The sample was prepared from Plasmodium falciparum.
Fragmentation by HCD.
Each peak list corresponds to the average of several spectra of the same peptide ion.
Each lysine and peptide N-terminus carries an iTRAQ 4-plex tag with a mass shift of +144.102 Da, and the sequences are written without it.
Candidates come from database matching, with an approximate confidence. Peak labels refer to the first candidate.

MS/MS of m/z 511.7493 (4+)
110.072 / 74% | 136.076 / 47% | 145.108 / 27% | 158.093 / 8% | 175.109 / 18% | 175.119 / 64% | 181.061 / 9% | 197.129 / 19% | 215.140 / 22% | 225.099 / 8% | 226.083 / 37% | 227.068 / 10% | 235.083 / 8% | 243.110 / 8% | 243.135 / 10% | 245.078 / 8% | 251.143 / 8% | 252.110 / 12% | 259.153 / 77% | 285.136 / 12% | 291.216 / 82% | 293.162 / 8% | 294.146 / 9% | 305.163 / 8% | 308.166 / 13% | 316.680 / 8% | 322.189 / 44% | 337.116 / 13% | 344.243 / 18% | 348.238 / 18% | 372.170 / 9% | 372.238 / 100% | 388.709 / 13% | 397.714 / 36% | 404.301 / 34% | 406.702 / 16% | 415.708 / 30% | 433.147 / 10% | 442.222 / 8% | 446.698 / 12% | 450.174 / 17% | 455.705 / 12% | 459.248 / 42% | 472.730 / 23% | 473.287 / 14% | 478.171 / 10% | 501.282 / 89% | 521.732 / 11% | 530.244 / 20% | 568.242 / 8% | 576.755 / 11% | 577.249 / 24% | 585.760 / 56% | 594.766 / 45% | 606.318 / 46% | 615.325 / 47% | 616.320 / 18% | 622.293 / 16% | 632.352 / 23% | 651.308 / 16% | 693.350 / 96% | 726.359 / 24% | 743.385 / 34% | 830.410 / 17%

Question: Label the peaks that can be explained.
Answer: {"110.072": "Imm-H", "145.108": "tag ion", "158.093": "y1-NH3", "175.119": "y1", "215.140": "internal LE-CO", "225.099": "internal HS", "227.068": "internal ED-H2O", "243.110": "internal NQ", "243.135": "internal LE", "245.078": "internal ED", "252.110": "internal NH", "259.153": "b1", "285.136": "internal FH", "305.163": "y2-NH3", "322.189": "y2", "344.243": "a2", "372.170": "internal HSF", "372.238": "b2", "406.702": "y6-H2O^2", "415.708": "y6^2", "442.222": "y3-NH3", "459.248": "y3", "472.730": "y7^2", "473.287": "a3", "501.282": "b3", "521.732": "y8-NH3^2", "530.244": "y8^2", "585.760": "y9-H2O^2", "594.766": "y9^2", "606.318": "y4", "615.325": "b4", "616.320": "b4 M+1", "651.308": "y10^2", "693.350": "y5", "726.359": "b5-NH3", "743.385": "b5", "830.410": "y6"}

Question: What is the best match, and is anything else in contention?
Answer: NLENQIEDNHSFHFR
Confidence: 0.99

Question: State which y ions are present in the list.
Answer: y1, y2, y3, y4, y5, y6, y7, y8, y9 and y10.

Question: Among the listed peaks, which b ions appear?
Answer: b1, b2, b3, b4 and b5.

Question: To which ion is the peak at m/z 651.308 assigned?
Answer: m/z 651.308, ion y10^2, the last 10 residues (IEDNHSFHFR), charge 2+.